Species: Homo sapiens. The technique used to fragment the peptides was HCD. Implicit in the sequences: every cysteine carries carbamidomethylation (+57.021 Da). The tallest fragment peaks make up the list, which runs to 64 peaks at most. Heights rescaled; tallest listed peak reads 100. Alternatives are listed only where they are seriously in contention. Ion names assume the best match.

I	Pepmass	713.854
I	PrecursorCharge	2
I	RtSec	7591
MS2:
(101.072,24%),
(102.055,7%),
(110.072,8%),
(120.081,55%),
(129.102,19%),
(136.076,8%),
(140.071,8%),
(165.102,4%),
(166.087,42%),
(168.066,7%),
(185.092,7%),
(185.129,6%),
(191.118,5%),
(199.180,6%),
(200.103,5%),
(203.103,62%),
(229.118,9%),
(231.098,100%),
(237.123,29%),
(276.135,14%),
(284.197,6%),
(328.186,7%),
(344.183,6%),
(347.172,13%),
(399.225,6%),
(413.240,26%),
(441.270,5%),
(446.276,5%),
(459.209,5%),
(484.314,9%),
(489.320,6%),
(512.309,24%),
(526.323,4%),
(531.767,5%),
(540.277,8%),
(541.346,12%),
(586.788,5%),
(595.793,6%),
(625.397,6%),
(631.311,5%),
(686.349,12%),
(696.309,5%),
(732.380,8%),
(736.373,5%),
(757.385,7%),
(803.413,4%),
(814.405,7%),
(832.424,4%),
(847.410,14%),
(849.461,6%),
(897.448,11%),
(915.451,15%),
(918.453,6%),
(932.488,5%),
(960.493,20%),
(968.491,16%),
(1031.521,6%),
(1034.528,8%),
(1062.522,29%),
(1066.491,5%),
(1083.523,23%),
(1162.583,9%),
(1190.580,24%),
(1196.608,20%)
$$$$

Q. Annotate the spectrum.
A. [(166.09, "y1 +F"), (237.12, "y2 +A"), (968.49, "y9"), (1083.52, "y10 +D"), (1196.61, "y11 +I"), (231.10, "b2 +TE"), (344.18, "b3 +I"), (459.21, "b4 +D"), (686.35, "b6 +AR"), (757.39, "b7 +A"), (814.41, "b8 +G"), (915.45, "b9 +T"), (1062.52, "b10 +F"), (531.77, "b10++"), (1190.58, "b11 +Q"), (595.79, "b11++"), (631.31, "b12++ +A"), (347.17, "y3-H2O"), (1066.49, "y10-NH3"), (586.79, "b11-H2O++"), (203.10, "a2"), (1034.53, "a10"), (1162.58, "a11"), (200.10, "internal QA"), (229.12, "internal ID"), (276.14, "internal FQ"), (101.07, "imm Q"), (102.06, "imm E"), (120.08, "imm F")]

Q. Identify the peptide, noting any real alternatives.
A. TEIDARAGTFQAF
Estimated confidence: 99%

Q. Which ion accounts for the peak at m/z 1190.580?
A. It is b11 at m/z 1190.580: the first 11 residues (TEIDARAGTFQ), charge 1+.

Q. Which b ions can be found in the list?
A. b2, b3, b4, b6, b7, b8, b9, b10, b11 and b12.